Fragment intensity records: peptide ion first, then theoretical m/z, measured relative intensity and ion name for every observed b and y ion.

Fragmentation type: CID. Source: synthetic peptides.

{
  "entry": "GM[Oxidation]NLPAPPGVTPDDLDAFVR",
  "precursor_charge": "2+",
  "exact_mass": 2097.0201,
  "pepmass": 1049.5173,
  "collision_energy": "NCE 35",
  "mz_values": [319.107,421.256,432.191,492.293,529.244,600.281,607.320,624.317,697.334,701.354,720.404,749.880,785.399,794.387,833.925,835.431,851.408,890.467,947.489,950.458,950.476,1021.007,1047.510,1051.524,1148.558,1148.577,1247.627,1263.604,1304.648,1378.631,1401.701,1491.715,1498.754,1569.791,1606.742,1666.844,1677.779,1779.928,1824.847,1893.970,1923.916],
  "intensity_values": [169,120,804,1086,187,1205,244,122,204,244,1001,9999,223,124,3632,1345,238,972,406,2115,2115,652,3,22,3208,3208,340,324,1194,376,1022,197,7382,452,389,3996,207,32,190,6,262],
  "annotation": ["b3+","y3+","b4+","y4+","b5+","b6+","y5+","y11++","b7+","y13++","y6+","y14++","y15++","b8+","y16++","y7+","b9+","y17++","y18++","y8+","b10+","y19++","y9+","b11+","y10+","b12+","y11+","b13+","y12+","b14+","y13+","b15+","y14+","y15+","b16+","y16+","b17+","y17+","b18+","y18+","b19+"]
}

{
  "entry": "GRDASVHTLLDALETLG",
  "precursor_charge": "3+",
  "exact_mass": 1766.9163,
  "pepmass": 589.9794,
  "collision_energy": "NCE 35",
  "mz_values": [189.123,244.117,290.171,329.157,362.180,400.194,419.214,469.246,487.226,532.298,583.302,586.294,603.335,618.820,641.356,675.362,684.872,718.362,720.391,723.353,739.884,790.407,824.401,831.446,937.485,944.530,1050.569,1165.596],
  "intensity_values": [207,3,325,30,74,182,181,148,38,53,93,16,14,313,19,1002,36,70,18,12,3064,9999,5,20,31,3,4,3],
  "annotation": ["y2+","b5++","y3+","b3+","b7++","b4+","y4+","b9++","b5+","y5+","b11++","b6+","y6+","b12++","y12++","b13++","y13++","y7+","y14++","b7+","b14++","b15++","b8+","y8+","b9+","y9+","b10+","b11+"]
}

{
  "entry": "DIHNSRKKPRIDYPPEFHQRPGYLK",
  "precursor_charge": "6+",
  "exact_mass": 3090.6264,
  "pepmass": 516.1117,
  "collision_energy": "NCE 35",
  "mz_values": [147.113,212.134,229.118,240.614,245.150,260.197,284.130,284.488,289.171,327.186,362.180,366.177,367.221,382.545,423.260,425.560,431.251,449.265,480.220,480.282,487.608,490.261,490.275,538.802,544.616,577.334,606.664,616.852,620.653,637.836,649.678,672.687,673.394,686.362,705.037,723.353,730.908,733.436,734.888,744.387,747.736,787.073,790.434,812.439,816.420,842.468,851.448,860.966,861.494,871.458,871.478,890.465,909.492,909.493,930.476,955.179,974.013,979.543,982.514,992.874,998.553,1047.548,1145.621,1185.147,1232.697,1274.664,1306.683,1306.714,1345.781,1371.717,1468.770],
  "intensity_values": [132,276,1164,115,170,290,99,99,243,124,381,1137,888,646,862,323,9359,1501,1683,1683,9999,3586,3586,1057,1609,1827,3552,3164,1307,2230,9198,579,1815,7221,1334,307,1069,993,1512,239,461,275,244,2719,3086,69,329,740,964,93,93,101,18,18,58,5,1755,38,8,15,82,124,33,11,7,4,9,9,4,25,11],
  "annotation": ["y1+","y3++","b2+","b4++","y6+++","y2+","b5++","b7+++","y5++","b8+++","b6++","b3+","y6++","y9+++","y3+","y10+++","y7++","b11+++","b4+","y4+","b12+++","y12+++","b8++","b9++","y13+++","y5+","b15+++","b10++","y15+++","y10++","b16+++","y16+++","b11++","y11++","y17+++","b6+","b12++","y6+","y12++","b18+++","y18+++","b19+++","y19+++","b13++","y13++","y20+++","b7+","b14++","y7+","b21+++","y21+++","b22+++","b15++","y22+++","y15++","y23+++","b16++","b8+","b24+++","y24+++","y8+","b17++","y9+","y19++","b10+","y10+","b21++","y21++","b11+","y11+","y12+"]
}